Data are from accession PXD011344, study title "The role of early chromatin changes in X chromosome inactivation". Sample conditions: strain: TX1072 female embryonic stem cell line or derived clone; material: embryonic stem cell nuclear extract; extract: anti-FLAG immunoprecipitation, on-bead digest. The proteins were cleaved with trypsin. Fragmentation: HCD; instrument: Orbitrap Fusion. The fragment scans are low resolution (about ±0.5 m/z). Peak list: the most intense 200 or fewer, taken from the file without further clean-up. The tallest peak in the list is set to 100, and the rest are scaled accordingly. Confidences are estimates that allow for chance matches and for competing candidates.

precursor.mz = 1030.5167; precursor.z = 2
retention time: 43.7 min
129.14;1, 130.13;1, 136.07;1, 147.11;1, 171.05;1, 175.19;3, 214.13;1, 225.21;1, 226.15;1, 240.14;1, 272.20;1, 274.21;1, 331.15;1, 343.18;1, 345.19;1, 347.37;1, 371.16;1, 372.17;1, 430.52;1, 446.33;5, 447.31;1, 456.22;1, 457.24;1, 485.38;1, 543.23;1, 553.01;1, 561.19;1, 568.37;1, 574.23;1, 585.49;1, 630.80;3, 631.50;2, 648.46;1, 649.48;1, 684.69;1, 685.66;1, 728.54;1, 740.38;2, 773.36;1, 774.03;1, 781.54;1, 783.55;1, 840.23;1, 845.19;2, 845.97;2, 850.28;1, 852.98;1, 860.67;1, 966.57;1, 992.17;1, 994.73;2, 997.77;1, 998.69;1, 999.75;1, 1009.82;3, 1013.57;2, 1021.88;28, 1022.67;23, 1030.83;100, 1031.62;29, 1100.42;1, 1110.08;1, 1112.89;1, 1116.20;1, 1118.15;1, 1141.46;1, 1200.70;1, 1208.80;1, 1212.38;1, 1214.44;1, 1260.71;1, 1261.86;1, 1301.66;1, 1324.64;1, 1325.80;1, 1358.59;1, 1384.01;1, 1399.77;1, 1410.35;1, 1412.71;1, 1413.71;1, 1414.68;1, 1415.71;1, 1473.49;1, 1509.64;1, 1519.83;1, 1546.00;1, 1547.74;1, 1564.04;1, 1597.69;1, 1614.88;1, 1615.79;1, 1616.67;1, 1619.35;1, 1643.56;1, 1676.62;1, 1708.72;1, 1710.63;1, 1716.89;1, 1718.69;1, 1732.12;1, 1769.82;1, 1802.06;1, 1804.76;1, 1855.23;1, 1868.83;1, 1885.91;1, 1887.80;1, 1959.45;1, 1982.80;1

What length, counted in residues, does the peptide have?
Peptide length = 18 residues.

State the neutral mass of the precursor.
The calculation (m/z − 1.00728) × 2 returns 2059.019 Da.

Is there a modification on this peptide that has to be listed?
No, nothing to report.

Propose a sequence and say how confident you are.
QLEEANDLLRTESDTAVR
Confidence: 0.99

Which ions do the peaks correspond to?
175.19 y1
446.33 y4
447.31 y4 M+1
630.80 y11(2+)
648.46 y6
783.55 b7-NH3
966.57 y17(2+)
998.69 a9
1009.82 b9-NH3
1021.88 p-H2O(2+)
1260.71 y11

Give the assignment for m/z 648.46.
m/z 648.46 represents y6, namely the last 6 residues (SDTAVR), charge 1+.

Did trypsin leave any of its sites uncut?
1 (after R10).

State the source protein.
Rho-associated protein kinase 1 (Rock1, P70335), residues 546 to 563.